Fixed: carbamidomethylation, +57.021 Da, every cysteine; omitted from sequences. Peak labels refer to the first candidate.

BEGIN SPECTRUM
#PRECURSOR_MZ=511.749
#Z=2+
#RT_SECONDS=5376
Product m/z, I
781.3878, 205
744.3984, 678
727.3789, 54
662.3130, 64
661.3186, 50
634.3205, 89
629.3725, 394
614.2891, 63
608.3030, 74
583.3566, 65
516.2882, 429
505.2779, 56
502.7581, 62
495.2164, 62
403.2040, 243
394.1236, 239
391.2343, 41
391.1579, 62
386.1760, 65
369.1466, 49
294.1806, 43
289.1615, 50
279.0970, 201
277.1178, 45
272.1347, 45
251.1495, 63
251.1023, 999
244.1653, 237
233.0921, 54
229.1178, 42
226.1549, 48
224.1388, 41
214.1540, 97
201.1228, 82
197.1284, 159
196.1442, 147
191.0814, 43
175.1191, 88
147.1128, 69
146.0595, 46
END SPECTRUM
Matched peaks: y1 +R = 175.1191 | y2 +N = 289.1615 | y3 +N = 403.2040 | y4 +L = 516.2882 | y5 +L = 629.3725 | y6 +D = 744.3984 | b2 +DY = 279.0970 | b3 +D = 394.1236 | y2-NH3 = 272.1347 | y3-NH3 = 386.1760 | y6-NH3 = 727.3789 | a2 = 251.1023 | internal DL-CO = 201.1228 | internal DL = 229.1178
Best match: DYDLLNNR
Match probability: 99%
Molecular formula: C43H67N13O16 | Matched intensity: 64% | Backbone bonds with an ion: 6 of 7 | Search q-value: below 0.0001 | Protein match: Sugar kinase (B9G79_14790, A0A1Z3NBE3) | Protein positions: 57-64 | Taxon: Bdellovibrio bacteriovorus | Observed mass: 1021.483 Da

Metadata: The enzyme used for digestion was trypsin. Fragmentation type: HCD.